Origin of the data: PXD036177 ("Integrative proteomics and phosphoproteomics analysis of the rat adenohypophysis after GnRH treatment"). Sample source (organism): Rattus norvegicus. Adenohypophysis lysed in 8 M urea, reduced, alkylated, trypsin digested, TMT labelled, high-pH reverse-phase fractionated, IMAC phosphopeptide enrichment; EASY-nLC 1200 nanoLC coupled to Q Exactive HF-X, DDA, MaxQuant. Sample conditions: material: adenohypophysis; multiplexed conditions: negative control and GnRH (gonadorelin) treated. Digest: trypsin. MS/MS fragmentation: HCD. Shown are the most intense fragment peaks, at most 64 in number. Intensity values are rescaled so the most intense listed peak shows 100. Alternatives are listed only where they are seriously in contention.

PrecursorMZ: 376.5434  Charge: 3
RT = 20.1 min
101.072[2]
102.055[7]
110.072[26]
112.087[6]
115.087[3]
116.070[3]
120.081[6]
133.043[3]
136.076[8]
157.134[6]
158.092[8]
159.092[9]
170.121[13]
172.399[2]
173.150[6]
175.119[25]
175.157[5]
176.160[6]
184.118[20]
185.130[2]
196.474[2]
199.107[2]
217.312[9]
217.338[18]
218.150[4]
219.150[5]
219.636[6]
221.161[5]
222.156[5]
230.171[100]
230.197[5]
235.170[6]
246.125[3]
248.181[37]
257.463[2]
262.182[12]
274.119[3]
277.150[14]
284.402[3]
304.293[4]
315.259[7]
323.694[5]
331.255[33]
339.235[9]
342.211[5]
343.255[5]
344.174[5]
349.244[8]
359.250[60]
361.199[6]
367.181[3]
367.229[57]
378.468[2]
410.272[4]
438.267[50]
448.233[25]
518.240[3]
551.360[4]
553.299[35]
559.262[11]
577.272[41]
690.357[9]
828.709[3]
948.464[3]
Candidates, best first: {"[+229.1629]-HALESWR": "99%"}
Modifications: a TMT 6/10/11-plex tag on the N-terminus
Precursor mass error: -0.2 ppm
Share of listed intensity explained: 53%
Bonds covered: 6 of 6
Protein: Nucleoporin 205 (Nup205, A0A8I5ZJ67)
Residues: 1322-1328
Taxon: Rattus norvegicus
Neutral mass: 1126.608 Da
Order taken from the database: none
Labelled peaks: imm. E = 102.055, imm. H = 110.072, imm. R-NH3 = 112.087, y1-NH3 = 158.092, imm. W = 159.092, y1 = 175.119, b1^2 = 184.118, b2^2 = 219.636, intact tag = 230.171, a1 = 339.235, y2-NH3 = 344.174, y2 = 361.199, b1 = 367.229, a2 = 410.272, b2 = 438.267, y3 = 448.233, y4-H2O = 559.262, y4 = 577.272, y5 = 690.357